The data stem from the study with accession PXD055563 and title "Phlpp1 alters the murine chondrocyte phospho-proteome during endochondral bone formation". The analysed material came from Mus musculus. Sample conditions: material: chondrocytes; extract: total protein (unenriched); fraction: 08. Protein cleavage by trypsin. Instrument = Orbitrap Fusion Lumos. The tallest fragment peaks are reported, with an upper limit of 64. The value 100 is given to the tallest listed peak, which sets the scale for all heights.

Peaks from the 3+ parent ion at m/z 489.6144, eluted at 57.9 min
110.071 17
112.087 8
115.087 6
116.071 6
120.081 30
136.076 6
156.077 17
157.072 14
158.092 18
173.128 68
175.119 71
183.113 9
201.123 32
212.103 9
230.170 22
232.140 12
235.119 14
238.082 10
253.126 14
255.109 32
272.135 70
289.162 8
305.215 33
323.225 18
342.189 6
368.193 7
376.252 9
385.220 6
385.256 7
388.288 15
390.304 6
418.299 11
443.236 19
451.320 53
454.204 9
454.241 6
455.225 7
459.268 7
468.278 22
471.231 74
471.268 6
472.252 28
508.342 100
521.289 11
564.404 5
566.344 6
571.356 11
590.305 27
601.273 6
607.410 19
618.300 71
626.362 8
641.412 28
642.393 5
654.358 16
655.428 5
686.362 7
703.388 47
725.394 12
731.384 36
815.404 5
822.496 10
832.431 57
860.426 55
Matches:
1. RANEFLEVGK(tmtpro)	99%
Mods: a TMTpro tag on K10 | Elemental formula: C59[13C]7H108N16[15N]2O19 | Explained intensity: 47% | Cleavages seen: 7 of 9 | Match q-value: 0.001 | Protein: Eukaryotic translation initiation factor 3 subunit A (Eif3a, P23116) | Precursor neutral mass: 1465.821 Da
Peaks accounted for:
451.320 y1
508.342 y2
607.410 y3
342.189 b3
471.231 b4
618.300 b5
731.384 b6
860.426 b7
454.204 b4-NH3
601.273 b5-NH3
443.236 a4
590.305 a5
703.388 a6
832.431 a7
112.087 imm(R-NH3)
120.081 imm(F)
305.215 intact tag